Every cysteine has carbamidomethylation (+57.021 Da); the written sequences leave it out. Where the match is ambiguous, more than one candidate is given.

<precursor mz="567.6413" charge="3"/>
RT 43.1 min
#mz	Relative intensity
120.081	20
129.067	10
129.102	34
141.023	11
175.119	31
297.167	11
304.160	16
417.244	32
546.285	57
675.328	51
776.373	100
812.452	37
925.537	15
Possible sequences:
1) VKLQVDEITEEIER - confident
Mods: none; Molecular formula: C73H125N19O27; Precursor error: +1.7 ppm; Share of listed intensity explained: 80%; Backbone bonds with an ion: 7 of 13; Protein match: Transcription termination factor 2 (CELE_T23H2.3, P91494); Location: 265-278; Order not shown by the fragments: V1-E7
Interpreted peaks: y1 = 175.12, y2 = 304.16, y3 = 417.24, y4 = 546.29, y5 = 675.33, y6 = 776.37, b7 = 812.45, b8 = 925.54

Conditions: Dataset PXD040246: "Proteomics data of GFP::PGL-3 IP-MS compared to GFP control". Organism of origin: Caenorhabditis elegans. Recorded for this sample: material: embryos; treatment: heat stress (26 °C); extract: GFP-Trap immunoprecipitation. Enzymatic digestion was performed using trypsin. The spectra come from Orbitrap Exploris 480, and fragmentation was by HCD.